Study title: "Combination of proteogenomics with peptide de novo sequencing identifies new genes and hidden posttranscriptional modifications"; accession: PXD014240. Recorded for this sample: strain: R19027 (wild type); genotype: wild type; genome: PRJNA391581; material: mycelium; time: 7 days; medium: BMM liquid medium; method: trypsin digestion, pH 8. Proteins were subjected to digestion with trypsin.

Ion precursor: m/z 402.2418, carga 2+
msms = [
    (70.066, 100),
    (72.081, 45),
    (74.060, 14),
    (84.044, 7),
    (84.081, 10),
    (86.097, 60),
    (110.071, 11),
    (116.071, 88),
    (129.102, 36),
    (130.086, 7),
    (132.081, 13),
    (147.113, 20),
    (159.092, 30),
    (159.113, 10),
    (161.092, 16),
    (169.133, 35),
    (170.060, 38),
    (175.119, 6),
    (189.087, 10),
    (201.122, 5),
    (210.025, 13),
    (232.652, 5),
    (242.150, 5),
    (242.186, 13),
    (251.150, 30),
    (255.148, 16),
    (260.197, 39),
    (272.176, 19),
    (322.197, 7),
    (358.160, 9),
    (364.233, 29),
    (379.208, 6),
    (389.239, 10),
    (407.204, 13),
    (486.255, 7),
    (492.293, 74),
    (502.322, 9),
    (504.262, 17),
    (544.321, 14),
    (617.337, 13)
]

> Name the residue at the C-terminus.
The residue is proline (P).

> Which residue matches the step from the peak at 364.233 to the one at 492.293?
The spacing comes out at 128.060. That corresponds to glutamine (Q), residue mass 128.059.

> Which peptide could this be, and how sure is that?
LHLQPVP, probability 0.90

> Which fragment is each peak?
ion	m/z
Imm-P	70.066
Imm-V	72.081
Imm-Q-NH3	84.044
Imm-L/I	86.097
Imm-H	110.071
y1+	116.071
int(LQ)	242.150
b2+	251.150
b3+	364.233
int(HLQ)	379.208
b4+	492.293

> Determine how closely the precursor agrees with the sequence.
From the calculated m/z, 402.2423, an error of -1.3 ppm follows.

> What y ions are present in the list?
y1.

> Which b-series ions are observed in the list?
b2, b3 and b4.

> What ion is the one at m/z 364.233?
The peak at m/z 364.233 comes from b3+, that is, the first 3 residues (LHL), charge 1+.